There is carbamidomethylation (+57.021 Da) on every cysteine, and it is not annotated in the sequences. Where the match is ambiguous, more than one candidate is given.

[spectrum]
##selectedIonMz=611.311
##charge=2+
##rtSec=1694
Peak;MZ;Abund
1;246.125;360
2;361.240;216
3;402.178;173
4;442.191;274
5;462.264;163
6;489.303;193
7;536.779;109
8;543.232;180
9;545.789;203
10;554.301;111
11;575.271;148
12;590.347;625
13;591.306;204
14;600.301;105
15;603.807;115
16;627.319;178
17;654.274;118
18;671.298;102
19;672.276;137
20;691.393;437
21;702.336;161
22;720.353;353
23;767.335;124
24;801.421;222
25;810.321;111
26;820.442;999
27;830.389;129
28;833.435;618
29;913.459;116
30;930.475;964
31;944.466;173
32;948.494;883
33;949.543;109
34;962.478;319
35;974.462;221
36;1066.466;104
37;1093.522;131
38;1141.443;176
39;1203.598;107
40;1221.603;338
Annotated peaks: 361.240 y3, 489.303 y4, 590.347 y5, 691.393 y6, 820.442 y7, 948.494 y8, 402.178 b3, 930.475 y8-H2O, 246.125 a2, 1221.603 precursor
Match: CLQETTQTLK (confidence 0.99)
Modifications: only the fixed ones; Formula: C50H88N14O19S; Share of listed intensity explained: 49%; Bond coverage: 6 of 9; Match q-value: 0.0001; Residues whose order the peaks leave open: C1-L2, T8-K10

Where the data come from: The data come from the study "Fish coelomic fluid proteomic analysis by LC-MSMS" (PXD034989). Proteolysis was carried out with trypsin. The data come from timsTOF Pro.